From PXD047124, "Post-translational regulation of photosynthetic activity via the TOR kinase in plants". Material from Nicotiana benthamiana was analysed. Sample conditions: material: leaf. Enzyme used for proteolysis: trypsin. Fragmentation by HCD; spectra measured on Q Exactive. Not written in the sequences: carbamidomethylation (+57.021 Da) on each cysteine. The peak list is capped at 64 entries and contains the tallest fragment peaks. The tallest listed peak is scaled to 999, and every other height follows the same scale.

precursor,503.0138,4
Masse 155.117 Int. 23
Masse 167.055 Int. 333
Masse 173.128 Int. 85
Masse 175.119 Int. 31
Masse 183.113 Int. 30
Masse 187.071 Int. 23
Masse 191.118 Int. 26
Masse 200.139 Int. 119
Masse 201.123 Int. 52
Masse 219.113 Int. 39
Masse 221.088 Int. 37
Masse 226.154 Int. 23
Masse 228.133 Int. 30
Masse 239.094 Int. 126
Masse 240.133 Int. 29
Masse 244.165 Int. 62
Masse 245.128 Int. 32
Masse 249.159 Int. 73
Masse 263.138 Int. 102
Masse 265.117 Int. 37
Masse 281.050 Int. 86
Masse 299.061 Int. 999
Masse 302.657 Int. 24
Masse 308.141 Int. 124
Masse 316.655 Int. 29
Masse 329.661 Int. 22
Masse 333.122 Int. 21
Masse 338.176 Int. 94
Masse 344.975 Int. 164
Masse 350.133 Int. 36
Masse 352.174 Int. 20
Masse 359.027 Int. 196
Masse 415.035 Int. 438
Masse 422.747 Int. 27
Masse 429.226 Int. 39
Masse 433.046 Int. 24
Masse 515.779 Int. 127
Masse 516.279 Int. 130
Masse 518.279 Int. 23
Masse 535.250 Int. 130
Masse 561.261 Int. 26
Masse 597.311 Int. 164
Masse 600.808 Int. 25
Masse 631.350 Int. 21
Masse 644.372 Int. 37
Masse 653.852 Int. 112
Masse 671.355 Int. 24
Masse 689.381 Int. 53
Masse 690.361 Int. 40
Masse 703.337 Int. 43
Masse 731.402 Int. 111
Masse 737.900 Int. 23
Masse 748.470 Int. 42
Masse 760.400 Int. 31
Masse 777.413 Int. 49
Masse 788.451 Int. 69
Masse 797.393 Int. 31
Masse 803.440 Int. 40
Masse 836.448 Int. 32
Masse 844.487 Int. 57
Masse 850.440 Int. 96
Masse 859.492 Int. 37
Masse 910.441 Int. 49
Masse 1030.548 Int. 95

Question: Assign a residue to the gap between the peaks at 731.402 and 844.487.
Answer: The match is leucine or isoleucine (L/I): gap 113.085, residue mass 113.084.

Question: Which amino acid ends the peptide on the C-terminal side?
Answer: It is lysine (K).

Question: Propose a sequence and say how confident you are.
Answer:
#1 YEKNPALYGELSKGQSPK (firm, 99%)

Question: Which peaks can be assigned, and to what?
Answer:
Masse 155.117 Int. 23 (unknown)
Masse 167.055 Int. 333 (unknown)
Masse 173.128 Int. 85 (unknown)
Masse 175.119 Int. 31 (unknown)
Masse 183.113 Int. 30 (unknown)
Masse 187.071 Int. 23 (unknown)
Masse 191.118 Int. 26 (unknown)
Masse 200.139 Int. 119 (unknown)
Masse 201.123 Int. 52 (unknown)
Masse 219.113 Int. 39 (unknown)
Masse 221.088 Int. 37 (unknown)
Masse 226.154 Int. 23 (y_2-H2O)
Masse 228.133 Int. 30 (unknown)
Masse 239.094 Int. 126 (unknown)
Masse 240.133 Int. 29 (unknown)
Masse 244.165 Int. 62 (y_2)
Masse 245.128 Int. 32 (unknown)
Masse 249.159 Int. 73 (unknown)
Masse 263.138 Int. 102 (unknown)
Masse 265.117 Int. 37 (a_2)
Masse 281.050 Int. 86 (unknown)
Masse 299.061 Int. 999 (unknown)
Masse 302.657 Int. 24 (unknown)
Masse 308.141 Int. 124 (b_5-NH3^2)
Masse 316.655 Int. 29 (b_5^2)
Masse 329.661 Int. 22 (unknown)
Masse 333.122 Int. 21 (unknown)
Masse 338.176 Int. 94 (unknown)
Masse 344.975 Int. 164 (unknown)
Masse 350.133 Int. 36 (int. YGE)
Masse 352.174 Int. 20 (b_6^2)
Masse 359.027 Int. 196 (unknown)
Masse 415.035 Int. 438 (unknown)
Masse 422.747 Int. 27 (y_8^2)
Masse 429.226 Int. 39 (unknown)
Masse 433.046 Int. 24 (unknown)
Masse 515.779 Int. 127 (y_10^2)
Masse 516.279 Int. 130 (y_5)
Masse 518.279 Int. 23 (unknown)
Masse 535.250 Int. 130 (b_4)
Masse 561.261 Int. 26 (unknown)
Masse 597.311 Int. 164 (y_11^2)
Masse 600.808 Int. 25 (unknown)
Masse 631.350 Int. 21 (unknown)
Masse 644.372 Int. 37 (y_6)
Masse 653.852 Int. 112 (y_12^2)
Masse 671.355 Int. 24 (unknown)
Masse 689.381 Int. 53 (unknown)
Masse 690.361 Int. 40 (unknown)
Masse 703.337 Int. 43 (b_6)
Masse 731.402 Int. 111 (y_7)
Masse 737.900 Int. 23 (y_14^2)
Masse 748.470 Int. 42 (unknown)
Masse 760.400 Int. 31 (unknown)
Masse 777.413 Int. 49 (unknown)
Masse 788.451 Int. 69 (unknown)
Masse 797.393 Int. 31 (unknown)
Masse 803.440 Int. 40 (unknown)
Masse 836.448 Int. 32 (unknown)
Masse 844.487 Int. 57 (y_8)
Masse 850.440 Int. 96 (unknown)
Masse 859.492 Int. 37 (unknown)
Masse 910.441 Int. 49 (unknown)
Masse 1030.548 Int. 95 (y_10)

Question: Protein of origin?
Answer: Carbonic anhydrase, chloroplastic (P27141, Nicotiana tabacum), residues 129 to 146 (other genes whose proteins hold it: 3).